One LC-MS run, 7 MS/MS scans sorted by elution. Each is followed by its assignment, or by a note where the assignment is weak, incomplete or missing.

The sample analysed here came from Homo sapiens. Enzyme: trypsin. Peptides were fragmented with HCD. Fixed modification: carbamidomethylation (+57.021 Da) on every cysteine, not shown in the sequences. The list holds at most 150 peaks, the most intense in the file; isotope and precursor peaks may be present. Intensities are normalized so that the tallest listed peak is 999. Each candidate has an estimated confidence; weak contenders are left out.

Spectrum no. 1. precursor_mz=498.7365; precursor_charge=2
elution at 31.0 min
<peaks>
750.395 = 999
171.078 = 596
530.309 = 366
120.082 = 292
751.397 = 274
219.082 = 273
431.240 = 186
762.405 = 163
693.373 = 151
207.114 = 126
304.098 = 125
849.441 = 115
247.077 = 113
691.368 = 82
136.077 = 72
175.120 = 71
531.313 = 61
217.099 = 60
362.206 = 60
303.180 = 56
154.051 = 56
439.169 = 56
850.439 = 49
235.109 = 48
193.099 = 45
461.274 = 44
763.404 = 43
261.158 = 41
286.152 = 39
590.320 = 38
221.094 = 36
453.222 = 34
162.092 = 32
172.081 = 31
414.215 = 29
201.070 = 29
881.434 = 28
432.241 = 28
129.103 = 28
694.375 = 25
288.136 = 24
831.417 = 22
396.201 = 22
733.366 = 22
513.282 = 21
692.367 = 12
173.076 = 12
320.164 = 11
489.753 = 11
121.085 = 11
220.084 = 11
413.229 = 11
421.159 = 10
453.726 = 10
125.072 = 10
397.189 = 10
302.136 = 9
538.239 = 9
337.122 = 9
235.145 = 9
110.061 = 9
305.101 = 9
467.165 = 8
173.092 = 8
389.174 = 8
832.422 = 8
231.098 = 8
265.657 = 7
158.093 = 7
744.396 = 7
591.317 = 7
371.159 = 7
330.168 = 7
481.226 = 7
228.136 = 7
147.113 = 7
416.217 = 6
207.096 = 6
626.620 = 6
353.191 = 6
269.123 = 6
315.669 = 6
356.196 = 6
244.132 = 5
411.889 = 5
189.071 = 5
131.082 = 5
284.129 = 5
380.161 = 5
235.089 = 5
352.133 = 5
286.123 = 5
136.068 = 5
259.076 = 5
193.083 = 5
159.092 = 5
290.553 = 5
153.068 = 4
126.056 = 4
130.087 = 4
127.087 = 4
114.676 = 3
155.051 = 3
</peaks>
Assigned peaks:
- 175.120: y1 +R
- 303.180: y2 +Q
- 431.240: y3 +Q
- 530.309: y4 +V
- 265.657: y4++
- 693.373: y5 +Y
- 750.395: y6 +G
- 881.434: y7 +M
- 247.077: b2 +N[Deamidated]M
- 304.098: b3 +G
- 467.165: b4 +Y
- 158.093: y1-NH3
- 286.152: y2-NH3
- 413.229: y3-H2O
- 414.215: y3-NH3
- 513.282: y4-NH3
- 733.366: y6-NH3
- 219.082: a2
- 439.169: a4
- 189.071: internal MG
- 193.099: internal GY-CO
- 221.094: internal GY
- 228.136: internal VQ
- 320.164: internal GYV
- 352.133: internal MGY
- 356.196: internal VQQ
- 136.077: Y immonium
- 220.084: a2 isotope
- 305.101: b3 isotope
- 432.241: y3 isotope
- 531.313: y4 isotope
- 694.375: y5 isotope
- 751.397: y6 isotope
Peptide call: N[Deamidated]MGYVQQR - 99%
Mods: deamidation on N1
Chemical formula: C41H65N13O14S
Calculated monoisotopic mass: 995.4495 Da
Intensity explained: 57%
Neutral mass: 995.458 Da

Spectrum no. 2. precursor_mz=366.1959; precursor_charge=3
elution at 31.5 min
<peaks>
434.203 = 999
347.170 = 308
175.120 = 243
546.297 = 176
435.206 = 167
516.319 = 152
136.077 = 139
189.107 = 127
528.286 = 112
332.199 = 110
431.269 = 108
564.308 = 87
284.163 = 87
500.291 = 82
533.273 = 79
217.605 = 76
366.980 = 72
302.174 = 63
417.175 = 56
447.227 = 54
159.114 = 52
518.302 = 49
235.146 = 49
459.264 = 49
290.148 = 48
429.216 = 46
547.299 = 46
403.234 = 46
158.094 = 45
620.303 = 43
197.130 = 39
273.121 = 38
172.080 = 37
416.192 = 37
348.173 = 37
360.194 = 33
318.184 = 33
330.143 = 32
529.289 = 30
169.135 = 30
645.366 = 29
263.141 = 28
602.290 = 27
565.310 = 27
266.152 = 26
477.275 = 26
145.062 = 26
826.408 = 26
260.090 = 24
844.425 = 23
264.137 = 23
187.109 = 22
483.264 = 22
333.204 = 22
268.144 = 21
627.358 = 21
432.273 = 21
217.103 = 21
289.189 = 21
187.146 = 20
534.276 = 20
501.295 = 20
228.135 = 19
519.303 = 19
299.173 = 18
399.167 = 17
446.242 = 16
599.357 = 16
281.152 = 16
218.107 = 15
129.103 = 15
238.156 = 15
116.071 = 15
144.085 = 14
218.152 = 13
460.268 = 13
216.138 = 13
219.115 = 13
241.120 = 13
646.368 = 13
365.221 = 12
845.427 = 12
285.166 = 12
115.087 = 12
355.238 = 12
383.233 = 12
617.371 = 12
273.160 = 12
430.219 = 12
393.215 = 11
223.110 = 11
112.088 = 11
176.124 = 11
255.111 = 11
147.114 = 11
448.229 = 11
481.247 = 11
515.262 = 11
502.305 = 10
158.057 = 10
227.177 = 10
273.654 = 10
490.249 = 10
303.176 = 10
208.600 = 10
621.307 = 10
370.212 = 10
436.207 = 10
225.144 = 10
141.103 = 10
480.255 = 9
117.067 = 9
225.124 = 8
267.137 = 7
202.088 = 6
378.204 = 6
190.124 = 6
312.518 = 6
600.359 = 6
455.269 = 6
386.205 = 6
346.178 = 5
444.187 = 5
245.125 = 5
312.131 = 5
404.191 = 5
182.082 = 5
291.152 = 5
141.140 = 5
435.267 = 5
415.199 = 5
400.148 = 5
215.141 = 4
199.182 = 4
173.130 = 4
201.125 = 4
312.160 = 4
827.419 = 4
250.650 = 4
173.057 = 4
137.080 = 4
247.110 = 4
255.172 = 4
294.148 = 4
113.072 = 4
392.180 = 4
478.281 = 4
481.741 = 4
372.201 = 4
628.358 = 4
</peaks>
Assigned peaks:
- 175.120: y1 +R
- 290.148: y2 +D
- 347.170: y3 +G
- 434.203: y4 +S
- 217.605: y4++
- 533.273: y5 +V
- 267.137: y5++
- 620.303: y6 +S
- 263.141: b2 +VY
- 477.275: b4 +TL
- 564.308: b5 +S
- 158.094: y1-NH3
- 273.121: y2-NH3
- 330.143: y3-NH3
- 416.192: y4-H2O
- 417.175: y4-NH3
- 208.600: y4-H2O++
- 515.262: y5-H2O
- 602.290: y6-H2O
- 490.249: y9-H2O++
- 346.178: b3-H2O
- 459.264: b4-H2O
- 546.297: b5-H2O
- 645.366: b6-H2O
- 235.146: a2
- 360.194: prec-H2O+++
- 117.067: internal SG-CO
- 145.062: internal SG
- 159.114: internal SV-CO
- 173.057: internal GD
- 173.130: internal LS-CO
- 187.109: internal SV
- 187.146: internal TL-CO
- 197.130: internal TL-H2O
- 201.125: internal LS
- 215.141: internal TL
- 260.090: internal SGD
- 284.163: internal TLS-H2O
- 302.174: internal TLS
- 378.204: internal YTL
- 112.088: R-NH3 immonium
- 136.077: Y immonium
- 137.080: Y immonium isotope
- 176.124: y1 isotope
- 218.107: y4++ isotope
- 285.166: internal TLS-H2O isotope
- 291.152: y2 isotope
- 303.176: internal TLS isotope
- 348.173: y3 isotope
- 435.206: y4 isotope
- 436.207: y4 2nd isotope
- 460.268: b4-H2O isotope
- 478.281: b4 isotope
- 534.276: y5 isotope
- 547.299: b5-H2O isotope
- 565.310: b5 isotope
- 621.307: y6 isotope
- 646.368: b6-H2O isotope
Peptide call: VYTLSVSGDR - 99%
Mods: none
Chemical formula: C47H77N13O17
Calculated monoisotopic mass: 1095.5560 Da
Intensity explained: 64%
Neutral mass: 1095.566 Da

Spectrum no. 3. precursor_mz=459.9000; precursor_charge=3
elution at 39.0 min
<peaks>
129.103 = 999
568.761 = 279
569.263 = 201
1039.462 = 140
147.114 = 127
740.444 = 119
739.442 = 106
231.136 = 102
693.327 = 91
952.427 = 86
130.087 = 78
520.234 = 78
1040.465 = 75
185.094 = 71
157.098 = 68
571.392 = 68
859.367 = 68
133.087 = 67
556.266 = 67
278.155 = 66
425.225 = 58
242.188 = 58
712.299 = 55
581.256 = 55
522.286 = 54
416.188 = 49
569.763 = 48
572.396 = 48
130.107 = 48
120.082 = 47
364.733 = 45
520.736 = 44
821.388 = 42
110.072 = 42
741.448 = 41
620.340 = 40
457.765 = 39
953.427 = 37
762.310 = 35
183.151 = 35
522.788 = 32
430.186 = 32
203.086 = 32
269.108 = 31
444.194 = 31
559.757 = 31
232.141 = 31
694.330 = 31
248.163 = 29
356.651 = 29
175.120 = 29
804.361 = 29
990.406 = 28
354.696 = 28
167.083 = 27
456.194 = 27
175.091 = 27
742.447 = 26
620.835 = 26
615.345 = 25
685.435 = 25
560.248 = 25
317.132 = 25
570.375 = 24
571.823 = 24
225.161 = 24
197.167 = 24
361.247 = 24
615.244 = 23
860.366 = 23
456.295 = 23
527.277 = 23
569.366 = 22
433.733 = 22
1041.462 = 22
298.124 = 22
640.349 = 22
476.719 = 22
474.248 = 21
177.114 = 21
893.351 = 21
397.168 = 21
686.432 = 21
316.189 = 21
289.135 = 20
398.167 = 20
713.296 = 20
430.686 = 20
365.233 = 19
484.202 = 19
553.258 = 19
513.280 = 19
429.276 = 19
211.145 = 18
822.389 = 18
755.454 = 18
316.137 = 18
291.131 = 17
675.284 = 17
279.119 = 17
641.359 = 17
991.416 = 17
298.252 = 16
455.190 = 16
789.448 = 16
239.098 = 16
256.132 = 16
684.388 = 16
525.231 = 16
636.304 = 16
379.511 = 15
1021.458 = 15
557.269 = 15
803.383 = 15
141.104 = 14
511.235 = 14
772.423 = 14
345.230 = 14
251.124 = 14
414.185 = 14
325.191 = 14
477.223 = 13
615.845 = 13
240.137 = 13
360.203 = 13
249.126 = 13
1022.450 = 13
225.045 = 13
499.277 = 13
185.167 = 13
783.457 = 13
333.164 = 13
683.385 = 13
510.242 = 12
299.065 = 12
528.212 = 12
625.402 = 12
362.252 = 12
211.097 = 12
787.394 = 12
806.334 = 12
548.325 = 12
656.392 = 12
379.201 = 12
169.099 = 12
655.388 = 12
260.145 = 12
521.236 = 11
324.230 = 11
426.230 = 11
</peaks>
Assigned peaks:
- 147.114: y1 +K
- 278.155: y2 +M
- 425.225: y3 +F
- 556.266: y4 +M
- 693.327: y5 +H
- 821.388: y6 +Q
- 952.427: y7 +M
- 476.719: y7++
- 1039.462: y8 +S
- 520.234: y8++
- 568.761: y9++ +P
- 379.511: y9+++
- 242.188: b2 +LK
- 129.103: y1-H2O
- 130.087: y1-NH3
- 260.145: y2-H2O
- 804.361: y6-NH3
- 1021.458: y8-H2O
- 559.757: y9-H2O++
- 560.248: y9-NH3++
- 225.161: b2-NH3
- 298.124: internal PSM-H2O
- 316.137: internal PSM
- 397.168: internal MQH
- 444.194: internal PSMQ
- 484.202: internal SMQH
- 528.212: internal MQHM
- 581.256: internal PSMQH
- 712.299: internal PSMQHM
- 110.072: H immonium
- 120.082: F immonium
- 130.107: y1-H2O isotope
- 426.230: y3 isotope
- 477.223: y7++ isotope
- 520.736: y8++ isotope
- 521.236: y8++ 2nd isotope
- 557.269: y4 isotope
- 569.263: y9++ isotope
- 569.763: y9++ 2nd isotope
- 694.330: y5 isotope
- 713.296: internal PSMQHM isotope
- 822.389: y6 isotope
- 953.427: y7 isotope
- 1040.465: y8 isotope
- 1041.462: y8 2nd isotope
Peptide call: LKPSMQHMFMK - 90%
Mods: none
Chemical formula: C61H100N16O14S3
Calculated monoisotopic mass: 1376.6767 Da
Intensity explained: 54%
Neutral mass: 1376.678 Da

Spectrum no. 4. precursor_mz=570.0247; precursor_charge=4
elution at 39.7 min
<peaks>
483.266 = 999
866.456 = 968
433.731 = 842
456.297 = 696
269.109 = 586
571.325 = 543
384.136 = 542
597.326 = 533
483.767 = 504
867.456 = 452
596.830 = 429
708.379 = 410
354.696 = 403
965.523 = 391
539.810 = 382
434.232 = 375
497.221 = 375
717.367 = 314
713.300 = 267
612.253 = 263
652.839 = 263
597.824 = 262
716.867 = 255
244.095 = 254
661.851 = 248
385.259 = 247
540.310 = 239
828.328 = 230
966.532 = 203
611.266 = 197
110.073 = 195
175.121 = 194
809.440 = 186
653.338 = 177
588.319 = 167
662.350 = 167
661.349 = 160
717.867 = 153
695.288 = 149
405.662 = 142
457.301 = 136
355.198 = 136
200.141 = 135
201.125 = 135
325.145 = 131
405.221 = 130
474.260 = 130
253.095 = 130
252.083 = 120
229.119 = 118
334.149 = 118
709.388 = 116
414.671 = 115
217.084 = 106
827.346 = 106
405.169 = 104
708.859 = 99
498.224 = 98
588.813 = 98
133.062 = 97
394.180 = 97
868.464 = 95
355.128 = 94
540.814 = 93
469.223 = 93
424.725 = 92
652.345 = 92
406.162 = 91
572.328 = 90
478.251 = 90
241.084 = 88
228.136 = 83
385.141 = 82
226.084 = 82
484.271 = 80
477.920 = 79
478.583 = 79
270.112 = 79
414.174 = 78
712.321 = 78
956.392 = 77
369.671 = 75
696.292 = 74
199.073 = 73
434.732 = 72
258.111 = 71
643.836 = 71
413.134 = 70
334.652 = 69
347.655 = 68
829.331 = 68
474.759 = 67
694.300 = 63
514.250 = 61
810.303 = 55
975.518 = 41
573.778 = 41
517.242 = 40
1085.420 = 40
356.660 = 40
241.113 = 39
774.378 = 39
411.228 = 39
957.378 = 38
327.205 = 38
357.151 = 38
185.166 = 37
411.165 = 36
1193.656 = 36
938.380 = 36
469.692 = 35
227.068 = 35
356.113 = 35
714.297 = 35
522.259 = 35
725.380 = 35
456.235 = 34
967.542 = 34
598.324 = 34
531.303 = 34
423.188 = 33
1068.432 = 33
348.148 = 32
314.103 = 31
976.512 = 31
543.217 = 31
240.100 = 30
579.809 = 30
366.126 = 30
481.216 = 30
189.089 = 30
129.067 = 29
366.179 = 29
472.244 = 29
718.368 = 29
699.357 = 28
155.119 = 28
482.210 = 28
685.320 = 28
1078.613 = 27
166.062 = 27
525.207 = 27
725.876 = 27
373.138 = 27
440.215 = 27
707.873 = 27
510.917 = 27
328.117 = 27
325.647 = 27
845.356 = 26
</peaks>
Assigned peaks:
- 175.121: y1 +R
- 385.259: y3 +PI
- 456.297: y4 +A
- 708.379: y6 +HD
- 354.696: y6++
- 809.440: y7 +T
- 405.221: y7++
- 866.456: y8 +G
- 433.731: y8++
- 965.523: y9 +V
- 483.266: y9++
- 1078.613: y10 +L
- 539.810: y10++
- 596.830: y11++ +N
- 661.349: y12++ +E
- 725.380: y13++ +Q
- 269.109: b2 +MH
- 384.136: b3 +D
- 497.221: b4 +L
- 612.253: b5 +N[Deamidated]
- 713.300: b6 +T
- 357.151: b6++
- 828.328: b7 +D
- 414.671: b7++
- 956.392: b8 +Q
- 1085.420: b9 +E
- 543.217: b9++
- 424.725: y8-H2O++
- 474.260: y9-H2O++
- 531.303: y10-NH3++
- 588.319: y11-NH3++
- 652.345: y12-H2O++
- 652.839: y12-NH3++
- 716.867: y13-NH3++
- 774.378: y14-NH3++
- 366.126: b3-H2O
- 695.288: b6-H2O
- 348.148: b6-H2O++
- 405.662: b7-H2O++
- 938.380: b8-H2O
- 469.692: b8-H2O++
- 241.113: a2
- 189.089: internal N[Deamidated]T-CO
- 199.073: internal N[Deamidated]T-H2O
- 200.141: internal NL-CO
- 201.125: internal DL-CO
- 217.084: internal N[Deamidated]T
- 228.136: internal NL
- 229.119: internal DL
- 240.100: internal QE-H2O
- 244.095: internal DQ
- 253.095: internal HD
- 258.111: internal QE
- 327.205: internal NLV
- 355.128: internal DQE-H2O
- 366.179: internal HDL
- 373.138: internal DQE
- 411.165: internal GTHD
- 110.073: H immonium
- 270.112: b2 isotope
- 355.198: y6++ isotope
- 385.141: b3 isotope
- 406.162: b7-H2O++ isotope
- 434.232: y8++ isotope
- 434.732: y8++ 2nd isotope
- 457.301: y4 isotope
- 474.759: y9-H2O++ isotope
- 483.767: y9++ isotope
- 484.271: y9++ 2nd isotope
- 498.224: b4 isotope
- 540.310: y10++ isotope
- 540.814: y10++ 2nd isotope
- 653.338: y12-NH3++ isotope
- 661.851: y12++ isotope
- 662.350: y12++ 2nd isotope
- 696.292: b6-H2O isotope
- 709.388: y6 isotope
- 714.297: b6 isotope
- 717.367: y13-NH3++ isotope
- 717.867: y13-NH3++ 2nd isotope
- 718.368: y13-NH3++ 3rd isotope
- 725.876: y13++ isotope
- 829.331: b7 isotope
- 867.456: y8 isotope
- 868.464: y8 2nd isotope
- 966.532: y9 isotope
- 967.542: y9 2nd isotope
Peptide call: MHDLN[Deamidated]TDQENLVGTHDAPIR - 70% or MHDLNTDQ[Deamidated]ENLVGTHDAPIR - 25%
Neutral mass: 2276.070 Da

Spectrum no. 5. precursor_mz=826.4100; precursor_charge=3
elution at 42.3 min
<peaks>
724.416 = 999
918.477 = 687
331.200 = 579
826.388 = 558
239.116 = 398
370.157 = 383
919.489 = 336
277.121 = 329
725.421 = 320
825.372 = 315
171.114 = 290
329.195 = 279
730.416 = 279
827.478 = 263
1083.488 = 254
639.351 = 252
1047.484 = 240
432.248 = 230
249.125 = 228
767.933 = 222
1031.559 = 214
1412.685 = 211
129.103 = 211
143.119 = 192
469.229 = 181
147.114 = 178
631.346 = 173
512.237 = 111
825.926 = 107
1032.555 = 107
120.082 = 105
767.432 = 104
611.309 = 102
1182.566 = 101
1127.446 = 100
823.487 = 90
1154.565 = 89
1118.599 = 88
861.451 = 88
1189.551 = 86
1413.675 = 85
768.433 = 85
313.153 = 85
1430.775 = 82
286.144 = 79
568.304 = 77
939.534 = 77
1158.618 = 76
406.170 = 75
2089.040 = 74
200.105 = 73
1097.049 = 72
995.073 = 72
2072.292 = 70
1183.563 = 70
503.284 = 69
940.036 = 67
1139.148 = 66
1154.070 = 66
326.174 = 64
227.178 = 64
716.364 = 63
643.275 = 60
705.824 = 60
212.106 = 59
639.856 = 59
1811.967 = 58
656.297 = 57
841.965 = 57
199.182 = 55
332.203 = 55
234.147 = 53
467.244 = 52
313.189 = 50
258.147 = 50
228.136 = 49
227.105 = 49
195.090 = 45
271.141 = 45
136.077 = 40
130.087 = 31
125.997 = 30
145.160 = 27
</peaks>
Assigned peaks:
- 147.114: y1 +K
- 234.147: y2 +S
- 331.200: y3 +P
- 432.248: y4 +T
- 503.284: y5 +A
- 631.346: y6 +Q
- 730.416: y7 +V
- 861.451: y8 +M
- 918.477: y9 +G
- 1031.559: y10 +L
- 1118.599: y11 +S
- 1154.070: y22++
- 171.114: b2 +VA
- 286.144: b3 +N[Deamidated]
- 1047.484: b10
- 129.103: y1-H2O
- 130.087: y1-NH3
- 313.189: y3-H2O
- 370.157: b4-NH3
- 143.119: a2
- 258.147: a3
- 200.105: internal QA
- 212.106: internal PN
- 228.136: internal VQ
- 239.116: internal HT
- 313.153: internal TPN
- 120.082: F immonium
- 332.203: y3 isotope
- 1032.555: y10 isotope
- 1154.565: y22++ isotope
Peptide call: VAN[Deamidated]TSSFHTTPNTSLGMVQATPSK - 95%
Mods: deamidation on N3
Chemical formula: C105H169N29O38S
Calculated monoisotopic mass: 2476.1904 Da
Intensity explained: 41%
Neutral mass: 2476.208 Da

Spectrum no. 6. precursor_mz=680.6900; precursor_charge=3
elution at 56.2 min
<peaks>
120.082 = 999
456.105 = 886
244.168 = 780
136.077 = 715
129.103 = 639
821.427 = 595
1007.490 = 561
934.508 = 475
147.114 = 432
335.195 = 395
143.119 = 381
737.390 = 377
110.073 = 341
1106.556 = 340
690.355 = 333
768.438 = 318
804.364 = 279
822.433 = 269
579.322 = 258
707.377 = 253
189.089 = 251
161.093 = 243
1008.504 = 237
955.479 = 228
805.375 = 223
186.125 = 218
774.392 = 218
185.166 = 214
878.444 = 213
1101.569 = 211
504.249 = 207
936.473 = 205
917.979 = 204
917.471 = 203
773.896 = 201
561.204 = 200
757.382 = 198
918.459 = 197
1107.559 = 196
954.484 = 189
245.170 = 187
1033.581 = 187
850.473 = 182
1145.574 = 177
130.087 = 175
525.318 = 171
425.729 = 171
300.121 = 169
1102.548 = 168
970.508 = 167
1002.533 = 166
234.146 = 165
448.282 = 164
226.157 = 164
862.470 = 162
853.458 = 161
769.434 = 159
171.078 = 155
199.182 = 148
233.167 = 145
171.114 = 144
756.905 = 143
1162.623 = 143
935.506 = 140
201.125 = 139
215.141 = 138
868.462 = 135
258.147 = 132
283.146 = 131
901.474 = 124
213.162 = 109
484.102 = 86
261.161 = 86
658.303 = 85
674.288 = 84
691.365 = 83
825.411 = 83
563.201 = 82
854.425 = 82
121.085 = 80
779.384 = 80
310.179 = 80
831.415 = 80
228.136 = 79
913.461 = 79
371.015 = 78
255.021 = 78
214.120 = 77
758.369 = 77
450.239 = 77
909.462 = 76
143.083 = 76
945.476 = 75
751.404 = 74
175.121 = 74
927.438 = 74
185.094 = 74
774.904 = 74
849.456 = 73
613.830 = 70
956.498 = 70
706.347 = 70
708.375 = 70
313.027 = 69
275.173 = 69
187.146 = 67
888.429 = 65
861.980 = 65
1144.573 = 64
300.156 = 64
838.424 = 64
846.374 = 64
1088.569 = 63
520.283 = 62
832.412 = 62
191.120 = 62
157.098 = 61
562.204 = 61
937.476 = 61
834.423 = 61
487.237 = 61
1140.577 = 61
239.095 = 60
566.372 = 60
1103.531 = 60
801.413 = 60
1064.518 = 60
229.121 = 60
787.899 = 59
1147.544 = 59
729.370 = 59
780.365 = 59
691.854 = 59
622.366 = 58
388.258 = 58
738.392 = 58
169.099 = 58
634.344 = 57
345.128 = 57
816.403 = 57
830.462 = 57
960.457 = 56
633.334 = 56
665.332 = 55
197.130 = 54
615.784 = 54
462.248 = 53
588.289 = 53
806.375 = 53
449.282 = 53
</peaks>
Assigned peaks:
- 147.114: y1 +K
- 234.146: y2 +S
- 335.195: y3 +T
- 448.282: y4 +I
- 579.322: y5 +M
- 707.377: y6 +Q
- 821.427: y7 +N
- 934.508: y8 +L
- 1033.581: y9 +V
- 1162.623: y10 +Q[Deamidated]
- 756.905: y13++ +HNV
- 861.980: y15++ +PL
- 189.089: b2 +TS
- 665.332: b6
- 779.384: b7 +N
- 878.444: b8 +V
- 1007.490: b9 +Q[Deamidated]
- 504.249: b9++
- 1106.556: b10 +V
- 129.103: y1-H2O
- 130.087: y1-NH3
- 690.355: y6-NH3
- 853.458: y15-NH3++
- 171.078: b2-H2O
- 300.121: b3-H2O
- 787.899: b14-H2O++
- 161.093: a2
- 462.248: internal PLHN
- 487.237: internal LNQM
- 110.073: H immonium
- 449.282: y4 isotope
- 708.375: y6 isotope
- 822.433: y7 isotope
- 935.506: y8 isotope
- 1107.559: b10 isotope
Peptide call: TSEPLHNVQ[Deamidated]VLNQMITSK - 99%
Mods: deamidation on Q9
Chemical formula: C87H146N24O30S
Calculated monoisotopic mass: 2039.0357 Da
Intensity explained: 34%
Neutral mass: 2039.048 Da

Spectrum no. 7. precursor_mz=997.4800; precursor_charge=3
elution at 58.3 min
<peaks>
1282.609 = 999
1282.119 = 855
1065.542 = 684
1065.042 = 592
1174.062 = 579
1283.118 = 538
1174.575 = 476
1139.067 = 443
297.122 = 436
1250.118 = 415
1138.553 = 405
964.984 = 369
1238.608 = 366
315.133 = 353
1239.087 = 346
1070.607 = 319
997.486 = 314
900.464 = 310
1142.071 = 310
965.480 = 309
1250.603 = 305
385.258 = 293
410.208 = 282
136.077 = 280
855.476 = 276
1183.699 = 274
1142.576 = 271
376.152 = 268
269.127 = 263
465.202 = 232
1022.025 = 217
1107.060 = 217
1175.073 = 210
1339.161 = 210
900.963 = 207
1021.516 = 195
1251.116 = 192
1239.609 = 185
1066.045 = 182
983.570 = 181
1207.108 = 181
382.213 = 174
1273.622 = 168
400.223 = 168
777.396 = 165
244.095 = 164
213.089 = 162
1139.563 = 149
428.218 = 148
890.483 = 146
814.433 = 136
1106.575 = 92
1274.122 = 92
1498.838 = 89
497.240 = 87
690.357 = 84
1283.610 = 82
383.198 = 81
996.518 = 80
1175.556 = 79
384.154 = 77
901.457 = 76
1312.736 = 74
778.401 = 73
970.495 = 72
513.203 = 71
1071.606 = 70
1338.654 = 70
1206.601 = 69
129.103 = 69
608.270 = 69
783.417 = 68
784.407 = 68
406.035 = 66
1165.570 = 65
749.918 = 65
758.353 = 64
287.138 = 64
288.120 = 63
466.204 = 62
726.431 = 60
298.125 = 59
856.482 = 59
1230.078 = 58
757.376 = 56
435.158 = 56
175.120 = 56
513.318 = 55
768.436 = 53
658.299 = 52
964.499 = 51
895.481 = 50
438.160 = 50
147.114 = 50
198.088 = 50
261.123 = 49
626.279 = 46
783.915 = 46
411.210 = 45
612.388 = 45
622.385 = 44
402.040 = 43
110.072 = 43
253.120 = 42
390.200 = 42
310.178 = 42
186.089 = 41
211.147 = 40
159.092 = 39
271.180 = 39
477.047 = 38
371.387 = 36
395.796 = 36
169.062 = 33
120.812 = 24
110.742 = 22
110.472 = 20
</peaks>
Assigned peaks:
- 175.120: y1 +R
- 385.258: y3 +PL
- 513.318: y4 +Q
- 612.388: y5 +V
- 726.431: y6 +N
- 855.476: y7 +E
- 983.570: y8 +K
- 1070.607: y9 +S
- 1183.699: y10 +L
- 1312.736: y11 +E
- 749.918: y12++ +W
- 814.433: y13++ +E
- 900.464: y15++ +GD
- 964.984: y16++ +E
- 1021.516: y17++ +L
- 1065.042: y18++ +S
- 1138.553: y19++ +M[Oxidation]
- 1174.062: y20++ +A
- 1238.608: y21++ +E
- 1282.119: y22++ +S
- 1338.654: y23++ +L
- 244.095: b3 +EGG
- 315.133: b4 +A
- 428.218: b5 +L
- 271.180: y2-NH3
- 1142.071: y20-CH4SO++
- 1165.570: y20-NH3++
- 1206.601: y21-CH4SO++
- 1230.078: y21-NH3++
- 1250.118: y22-CH4SO++
- 169.062: b2-H2O
- 297.122: b4-H2O
- 410.208: b5-H2O
- 497.240: b6-H2O
- 626.279: b7-H2O
- 287.138: a4
- 400.223: a5
- 997.486: prec+++
- 186.089: internal GGA
- 211.147: internal PL
- 288.120: internal SEA
- 435.158: internal SEAM[Oxidation]
- 159.092: W immonium
- 298.125: b4-H2O isotope
- 411.210: b5-H2O isotope
- 856.482: y7 isotope
- 900.963: y15++ isotope
- 901.457: y15++ 2nd isotope
- 965.480: y16++ isotope
- 1022.025: y17++ isotope
- 1065.542: y18++ isotope
- 1066.045: y18++ 2nd isotope
- 1071.606: y9 isotope
- 1142.576: y20-CH4SO++ isotope
- 1207.108: y21-CH4SO++ isotope
- 1339.161: y23++ isotope
Peptide call: EGGALSEAM[Oxidation]SLEGDEWELSKENVQPLR - 99%
Mods: oxidation on M9
Chemical formula: C126H200N34O48S
Calculated monoisotopic mass: 2989.3975 Da
Intensity explained: 58%
Neutral mass: 2989.418 Da